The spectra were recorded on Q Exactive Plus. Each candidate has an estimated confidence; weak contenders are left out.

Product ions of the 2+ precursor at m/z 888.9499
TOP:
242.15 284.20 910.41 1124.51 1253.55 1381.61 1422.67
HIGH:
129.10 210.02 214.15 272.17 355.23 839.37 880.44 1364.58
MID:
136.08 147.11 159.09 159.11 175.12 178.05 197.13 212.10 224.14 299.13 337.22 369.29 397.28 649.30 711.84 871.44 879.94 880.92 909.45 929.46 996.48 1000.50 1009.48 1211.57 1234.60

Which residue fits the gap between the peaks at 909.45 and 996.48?
Peak-to-peak difference 87.03; matches serine (S), residue mass 87.03.

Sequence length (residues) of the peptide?
Peptide length = 15 residues.

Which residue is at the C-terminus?
That is lysine (K).

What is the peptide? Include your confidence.
QLLPNSQSFIENC(cam)VK
How sure: 0.99

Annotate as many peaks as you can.
1422.67: y12, 242.15: b2, 355.23: b3, 214.15: a2, 129.10: y1-H2O, 880.44: precursor-NH3 2+, 711.84: y12 2+, 1211.57: y10, 996.48: y8, 649.30: y5, 147.11: y1, 224.14: b2-H2O, 909.45: y7, 879.94: precursor-H2O 2+, 337.22: b3-H2O, 299.13: int(PNS)

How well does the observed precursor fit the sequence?
Theoretical m/z = 888.9511, thus error = -1.3 ppm.